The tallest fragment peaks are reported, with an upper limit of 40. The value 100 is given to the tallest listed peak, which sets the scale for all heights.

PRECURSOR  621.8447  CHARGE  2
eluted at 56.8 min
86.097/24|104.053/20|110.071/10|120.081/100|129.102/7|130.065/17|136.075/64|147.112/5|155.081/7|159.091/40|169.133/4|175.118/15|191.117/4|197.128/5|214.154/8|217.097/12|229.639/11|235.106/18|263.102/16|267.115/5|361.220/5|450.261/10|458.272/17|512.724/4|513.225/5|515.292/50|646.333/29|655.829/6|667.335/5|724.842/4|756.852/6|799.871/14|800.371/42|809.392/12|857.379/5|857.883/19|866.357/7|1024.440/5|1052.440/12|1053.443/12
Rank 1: QIWNSPAISVK
Certainty: 0.60
Other possibilities: PEVSLVREASR (0.05); other (0.35)
The fragments do not clearly separate these candidates.
Marked peaks for the leading candidate: 86.097 [imm(L/I)], 129.102 [y1-H2O], 147.112 [y1], 159.091 [imm(W)], 214.154 [a2]
Likely interfering peptide: FDSSDRSAWYMGPVSR (3+, m/z 620.95): 175.118 [y1], 263.102 [b2], 361.220 [y3], 458.272 [y4], 515.292 [y5], 646.333 [y6], 809.392 [y7], 1052.440 [b9]

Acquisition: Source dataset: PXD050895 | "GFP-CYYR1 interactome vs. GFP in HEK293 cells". organism=Homo sapiens. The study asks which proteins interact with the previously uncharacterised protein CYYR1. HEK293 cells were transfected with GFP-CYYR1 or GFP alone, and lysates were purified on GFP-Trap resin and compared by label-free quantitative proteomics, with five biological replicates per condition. Conditions of this sample: strain: HEK293; material: cell lysate; extract: GFP-Trap affinity pull-down. Enzymatic digestion was performed using trypsin. The peptide ions were fragmented by HCD; the mass spectrometer was Q Exactive HF-X.